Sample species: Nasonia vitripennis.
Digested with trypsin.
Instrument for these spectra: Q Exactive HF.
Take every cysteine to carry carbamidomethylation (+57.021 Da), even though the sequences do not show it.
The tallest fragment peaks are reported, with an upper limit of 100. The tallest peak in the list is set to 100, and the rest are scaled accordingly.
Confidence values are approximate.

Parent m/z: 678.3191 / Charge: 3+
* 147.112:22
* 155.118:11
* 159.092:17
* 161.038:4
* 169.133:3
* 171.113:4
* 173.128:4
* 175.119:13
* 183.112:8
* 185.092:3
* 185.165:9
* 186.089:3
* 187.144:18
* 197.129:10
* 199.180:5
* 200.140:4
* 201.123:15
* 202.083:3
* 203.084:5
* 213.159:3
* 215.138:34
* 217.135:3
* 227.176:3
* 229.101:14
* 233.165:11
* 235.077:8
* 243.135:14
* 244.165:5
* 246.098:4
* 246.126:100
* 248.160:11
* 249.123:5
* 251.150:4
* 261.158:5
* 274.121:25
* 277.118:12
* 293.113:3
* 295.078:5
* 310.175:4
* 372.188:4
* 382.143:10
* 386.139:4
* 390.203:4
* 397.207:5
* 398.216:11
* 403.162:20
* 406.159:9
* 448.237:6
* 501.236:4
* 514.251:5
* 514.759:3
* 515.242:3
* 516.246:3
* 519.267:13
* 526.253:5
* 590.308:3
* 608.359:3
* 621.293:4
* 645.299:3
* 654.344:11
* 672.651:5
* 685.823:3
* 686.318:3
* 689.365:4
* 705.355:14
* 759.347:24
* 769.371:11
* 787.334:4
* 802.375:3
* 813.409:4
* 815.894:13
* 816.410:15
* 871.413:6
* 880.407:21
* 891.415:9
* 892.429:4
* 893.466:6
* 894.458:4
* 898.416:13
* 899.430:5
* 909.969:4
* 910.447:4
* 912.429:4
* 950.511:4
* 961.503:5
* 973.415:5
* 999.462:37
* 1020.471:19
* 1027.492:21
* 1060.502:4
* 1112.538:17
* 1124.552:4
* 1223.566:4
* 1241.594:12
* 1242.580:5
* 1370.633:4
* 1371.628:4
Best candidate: CLELFEELTEDKESYK - high
Chemical formula: C89H137N19O33S | Calculated monoisotopic mass: 2031.9347 Da | Share of listed intensity explained: 56% | Source protein: Heat shock protein 83 (A0A7M7GKI1) | Position in protein: 412-427 | Order not shown by the fragments: C1-L2
Labelled peaks: 147.112 = y1, 187.144 = int(LT-CO), 197.129 = int(LT-H2O), 215.138 = int(LT), 233.165 = int(LF-CO), 243.135 = int(LE), 246.126 = a2, 249.123 = int(FE-CO), 261.158 = int(LF), 274.121 = b2, 277.118 = int(FE), 310.175 = y2, 372.188 = int(ELF-H2O), 390.203 = int(ELF), 397.207 = y3, 403.162 = b3, 406.159 = int(FEE), 516.246 = b4, 526.253 = y4, 621.293 = y10²⁺, 645.299 = b5-H2O, 654.344 = y5, 672.651 = parent-NH3³⁺, 685.823 = y11²⁺, 759.347 = y12²⁺, 769.371 = y6, 815.894 = y13²⁺, 871.413 = y14-H2O²⁺, 880.407 = y14²⁺, 898.416 = y7, 999.462 = y8, 1112.538 = y9, 1223.566 = y10-H2O, 1241.594 = y10, 1370.633 = y11, 1371.628 = y11 iso1